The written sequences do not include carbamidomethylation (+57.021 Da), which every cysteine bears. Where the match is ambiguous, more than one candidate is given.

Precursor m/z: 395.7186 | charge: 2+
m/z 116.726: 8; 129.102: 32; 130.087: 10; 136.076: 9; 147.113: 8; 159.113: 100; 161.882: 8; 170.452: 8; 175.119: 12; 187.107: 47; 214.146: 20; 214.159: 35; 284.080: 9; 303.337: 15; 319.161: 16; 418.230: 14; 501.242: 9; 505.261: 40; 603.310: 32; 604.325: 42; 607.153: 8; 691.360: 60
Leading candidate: VSVSVGN(deam)K - secure
Calculated mass: 789.4232 Da | Precursor error: -0.7 ppm | Bonds covered: 6 of 7 | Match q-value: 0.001 | Taxon: Stylophora pistillata
Assignments:
* 159.113 = a2
* 691.360 = y7
* 187.107 = b2
* 604.325 = y6
* 505.261 = y5
* 129.102 = y1-H2O
* 319.161 = y3
* 418.230 = y4
* 130.087 = y1-NH3
* 147.113 = y1

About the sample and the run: Sample species: Stylophora pistillata. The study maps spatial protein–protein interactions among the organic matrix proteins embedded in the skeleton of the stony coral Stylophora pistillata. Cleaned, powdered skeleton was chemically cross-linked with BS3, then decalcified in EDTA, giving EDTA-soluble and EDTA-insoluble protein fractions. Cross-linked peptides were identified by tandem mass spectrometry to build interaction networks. The sample: material: skeleton (cleaned skeletal powder); treatment: BS3 cross-linking; extract: EDTA-soluble skeletal organic matrix. Digest: trypsin. Instrument = Q Exactive HF.